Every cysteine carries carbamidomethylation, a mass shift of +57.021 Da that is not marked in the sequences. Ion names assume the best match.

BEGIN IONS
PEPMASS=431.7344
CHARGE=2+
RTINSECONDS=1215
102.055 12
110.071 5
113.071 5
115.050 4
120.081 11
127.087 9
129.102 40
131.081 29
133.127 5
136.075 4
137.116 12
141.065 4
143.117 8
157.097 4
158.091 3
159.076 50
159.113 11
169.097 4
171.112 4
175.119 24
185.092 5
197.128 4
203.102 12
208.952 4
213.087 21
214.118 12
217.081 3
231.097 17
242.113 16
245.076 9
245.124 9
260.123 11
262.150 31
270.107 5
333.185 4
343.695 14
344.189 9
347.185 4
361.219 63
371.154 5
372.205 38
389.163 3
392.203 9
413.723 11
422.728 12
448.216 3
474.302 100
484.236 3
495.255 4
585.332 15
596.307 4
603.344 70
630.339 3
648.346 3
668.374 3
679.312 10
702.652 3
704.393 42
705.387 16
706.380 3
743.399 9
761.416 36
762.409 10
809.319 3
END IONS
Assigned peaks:
y1	175.119
y2	262.150
y3	361.219
y4	474.302
y5	603.344
y6	704.393
y7	761.416
b2	159.076
b3	260.123
b4	389.163
y1-NH3	158.091
y2-NH3	245.124
y3-NH3	344.189
y5-H2O	585.332
y6-H2O 2+	343.695
y7-H2O	743.399
y7-H2O 2+	372.205
b2-H2O	141.065
b3-H2O	242.113
b4-H2O	371.154
b5-H2O	484.236
a2	131.081
precursor-H2O 2+	422.728
int(TE-CO)	203.102
int(TE-H2O)	213.087
int(TE)	231.097
E immonium	102.055
Candidates, best first:
1. TGTELVSR	99%
Calculated monoisotopic mass: 861.4556 Da; Mass error: -1.6 ppm; Explained intensity: 72%; Source protein: Protein CBFA2T2 (CBFA2T2, O43439); Location: 399-406; Taxon: Homo sapiens

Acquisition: Organism: Homo sapiens. The sample: extract: whole proteome; method: triplex SILAC (light/medium/heavy), basic reversed-phase fractionation, Q Exactive; silac mix: light lenalidomide 1 uM, medium lenalidomide 10 uM, heavy DMSO; fraction: 10. Digestion: trypsin. Note that fragmentation was by HCD.